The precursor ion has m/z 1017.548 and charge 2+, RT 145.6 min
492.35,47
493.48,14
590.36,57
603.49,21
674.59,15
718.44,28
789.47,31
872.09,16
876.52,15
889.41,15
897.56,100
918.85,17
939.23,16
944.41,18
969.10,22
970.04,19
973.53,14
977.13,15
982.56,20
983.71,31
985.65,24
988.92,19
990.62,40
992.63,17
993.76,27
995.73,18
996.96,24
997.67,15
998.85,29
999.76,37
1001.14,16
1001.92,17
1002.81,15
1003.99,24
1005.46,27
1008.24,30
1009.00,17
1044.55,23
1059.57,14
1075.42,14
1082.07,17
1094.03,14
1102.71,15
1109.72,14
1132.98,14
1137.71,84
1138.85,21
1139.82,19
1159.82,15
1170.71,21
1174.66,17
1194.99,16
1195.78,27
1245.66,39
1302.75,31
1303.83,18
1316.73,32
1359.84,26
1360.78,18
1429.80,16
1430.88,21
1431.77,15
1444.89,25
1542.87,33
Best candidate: [TMT6plex]-FDLLASNFPPLPGSSSR (99%)
Calculated monoisotopic mass: 2033.0785 Da
Share of listed intensity explained: 43%
Bond coverage: 8 of 16
Neutral mass: 2033.081 Da
Order not fixed by the main ion series: F1-D2, P9-L11, P12-R17
Ions assigned: 492.35 is b(2), 493.48 is b(2)+i, 590.36 is y(6), 718.44 is b(4), 789.47 is b(5), 876.52 is b(6), 897.56 is y(9), 973.53 is b(7)-NH3, 990.62 is b(7), 1008.24 is precursor-H2O²⁺, 1044.55 is y(10), 1109.72 is a(8), 1137.71 is b(8), 1138.85 is b(8)+i, 1245.66 is y(12), 1316.73 is y(13), 1429.80 is y(14), 1444.89 is b(11), 1542.87 is y(15)

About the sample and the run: Source species: Homo sapiens. The study used BioID2 proximity labeling in intact cells to find proteins that selectively interact with the GTP-bound (active) form of Gαi1. Biotinylated proteins from cells expressing BioID2-tagged Gαi1 constructs, including a constitutively active mutant, were compared by TMT 10-plex quantitative proteomics. All conditions are multiplexed in one pooled, fractionated sample. Protease for the digest: trypsin. The fragmentation method was CID, and the measurements were made on Orbitrap Fusion. Expect fragment mass errors of up to 0.5 m/z.